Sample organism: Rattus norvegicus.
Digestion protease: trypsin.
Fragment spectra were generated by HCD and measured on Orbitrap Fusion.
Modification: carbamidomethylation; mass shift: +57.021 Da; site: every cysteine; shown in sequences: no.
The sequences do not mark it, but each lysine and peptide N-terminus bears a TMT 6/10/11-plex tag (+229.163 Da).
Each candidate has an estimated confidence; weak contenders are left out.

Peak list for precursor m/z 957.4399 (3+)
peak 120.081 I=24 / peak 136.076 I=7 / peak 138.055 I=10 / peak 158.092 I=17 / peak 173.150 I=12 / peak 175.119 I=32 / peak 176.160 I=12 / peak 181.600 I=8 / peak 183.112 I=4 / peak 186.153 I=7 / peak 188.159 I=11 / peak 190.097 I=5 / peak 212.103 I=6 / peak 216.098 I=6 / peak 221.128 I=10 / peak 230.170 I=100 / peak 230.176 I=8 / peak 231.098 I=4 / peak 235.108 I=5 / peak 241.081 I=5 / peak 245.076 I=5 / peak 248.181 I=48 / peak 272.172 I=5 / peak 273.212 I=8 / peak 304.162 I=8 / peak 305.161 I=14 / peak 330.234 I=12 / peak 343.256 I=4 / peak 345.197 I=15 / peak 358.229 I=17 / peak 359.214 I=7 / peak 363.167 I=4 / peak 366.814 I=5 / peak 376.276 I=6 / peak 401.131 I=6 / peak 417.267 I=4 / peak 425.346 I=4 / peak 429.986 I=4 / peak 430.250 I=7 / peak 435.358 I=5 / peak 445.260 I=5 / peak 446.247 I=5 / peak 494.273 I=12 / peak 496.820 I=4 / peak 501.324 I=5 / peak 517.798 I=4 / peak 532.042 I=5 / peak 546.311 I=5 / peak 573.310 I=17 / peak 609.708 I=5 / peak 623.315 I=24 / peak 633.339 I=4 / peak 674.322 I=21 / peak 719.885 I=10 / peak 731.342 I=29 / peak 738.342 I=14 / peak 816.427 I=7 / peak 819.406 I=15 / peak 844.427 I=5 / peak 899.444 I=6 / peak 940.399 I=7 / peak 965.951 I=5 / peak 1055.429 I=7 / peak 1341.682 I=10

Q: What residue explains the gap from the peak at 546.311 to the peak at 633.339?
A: The step is 87.028; serine (S) has residue mass 87.032 and matches it.

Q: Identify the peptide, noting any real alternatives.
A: QSTSADFKDFDDDSDDEATFR, almost certain

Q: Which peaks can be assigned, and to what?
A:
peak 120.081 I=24 [imm F] / peak 136.076 I=7 [n/a] / peak 138.055 I=10 [n/a] / peak 158.092 I=17 [y1-NH3+] / peak 173.150 I=12 [n/a] / peak 175.119 I=32 [y1+] / peak 176.160 I=12 [n/a] / peak 181.600 I=8 [n/a] / peak 183.112 I=4 [n/a] / peak 186.153 I=7 [n/a] / peak 188.159 I=11 [n/a] / peak 190.097 I=5 [n/a] / peak 212.103 I=6 [n/a] / peak 216.098 I=6 [n/a] / peak 221.128 I=10 [n/a] / peak 230.170 I=100 [whole tag] / peak 230.176 I=8 [n/a] / peak 231.098 I=4 [n/a] / peak 235.108 I=5 [n/a] / peak 241.081 I=5 [n/a] / peak 245.076 I=5 [n/a] / peak 248.181 I=48 [n/a] / peak 272.172 I=5 [n/a] / peak 273.212 I=8 [n/a] / peak 304.162 I=8 [n/a] / peak 305.161 I=14 [y2-NH3+] / peak 330.234 I=12 [a1+] / peak 343.256 I=4 [n/a] / peak 345.197 I=15 [n/a] / peak 358.229 I=17 [b1+] / peak 359.214 I=7 [n/a] / peak 363.167 I=4 [n/a] / peak 366.814 I=5 [n/a] / peak 376.276 I=6 [n/a] / peak 401.131 I=6 [n/a] / peak 417.267 I=4 [a2+] / peak 425.346 I=4 [n/a] / peak 429.986 I=4 [n/a] / peak 430.250 I=7 [n/a] / peak 435.358 I=5 [n/a] / peak 445.260 I=5 [b2+] / peak 446.247 I=5 [n/a] / peak 494.273 I=12 [y4+] / peak 496.820 I=4 [n/a] / peak 501.324 I=5 [n/a] / peak 517.798 I=4 [n/a] / peak 532.042 I=5 [n/a] / peak 546.311 I=5 [b3+] / peak 573.310 I=17 [n/a] / peak 609.708 I=5 [n/a] / peak 623.315 I=24 [y5+] / peak 633.339 I=4 [b4+] / peak 674.322 I=21 [n/a] / peak 719.885 I=10 [b9++] / peak 731.342 I=29 [n/a] / peak 738.342 I=14 [y6+] / peak 816.427 I=7 [n/a] / peak 819.406 I=15 [b6+] / peak 844.427 I=5 [n/a] / peak 899.444 I=6 [b12-H2O++] / peak 940.399 I=7 [y8+] / peak 965.951 I=5 [b13++] / peak 1055.429 I=7 [y9+] / peak 1341.682 I=10 [n/a]

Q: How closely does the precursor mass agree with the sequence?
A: Compared with the calculated m/z (957.4383), the error amounts to +1.6 ppm.

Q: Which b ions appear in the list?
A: b1, b2, b3, b4, b6, b9 and b13.

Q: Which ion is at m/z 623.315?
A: mz=623.315; ion=y5+; description=the last 5 residues (EATFR), charge 1+

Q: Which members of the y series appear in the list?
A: y1, y4, y5, y6, y8 and y9.